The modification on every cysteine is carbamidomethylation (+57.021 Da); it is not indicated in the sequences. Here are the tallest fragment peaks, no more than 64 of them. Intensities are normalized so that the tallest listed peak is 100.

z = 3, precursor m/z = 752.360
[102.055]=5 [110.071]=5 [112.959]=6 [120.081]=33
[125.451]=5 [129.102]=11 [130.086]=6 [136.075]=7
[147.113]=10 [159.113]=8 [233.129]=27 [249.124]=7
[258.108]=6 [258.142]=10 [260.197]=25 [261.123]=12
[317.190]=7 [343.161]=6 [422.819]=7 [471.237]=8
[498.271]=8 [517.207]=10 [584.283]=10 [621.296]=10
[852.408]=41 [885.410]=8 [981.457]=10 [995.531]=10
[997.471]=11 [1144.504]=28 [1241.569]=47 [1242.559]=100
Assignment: EFGPLGWNIPYEFNESDLK - high, 90%
Mods: none; Elemental formula: C106H147N23O32; Calculated monoisotopic mass: 2254.0582 Da; Bonds covered: 6 of 18; Protein match: Dynein, axonemal, heavy chain 3, isoform D (Dnah3, Q9VZ77); Location: 3940-3958; Protein's organism: Drosophila melanogaster; Residues whose order the peaks leave open: E1-I9, F13-D17
Peak annotations: 102.055: a1; 120.081: imm. F; 129.102: y1-H2O; 130.086: y1-NH3; 136.075: imm. Y; 147.113: y1; 233.129: int(PY-CO); 249.124: a2; 260.197: y2; 261.123: int(PY); 471.237: int(LGWN); 852.408: y7; 981.457: y8; 997.471: b9-NH3; 1144.504: y9; 1241.569: y10

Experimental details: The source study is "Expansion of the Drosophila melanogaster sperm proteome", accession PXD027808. The sample was taken from Drosophila melanogaster. Protease used: trypsin. The spectra were recorded on Q Exactive.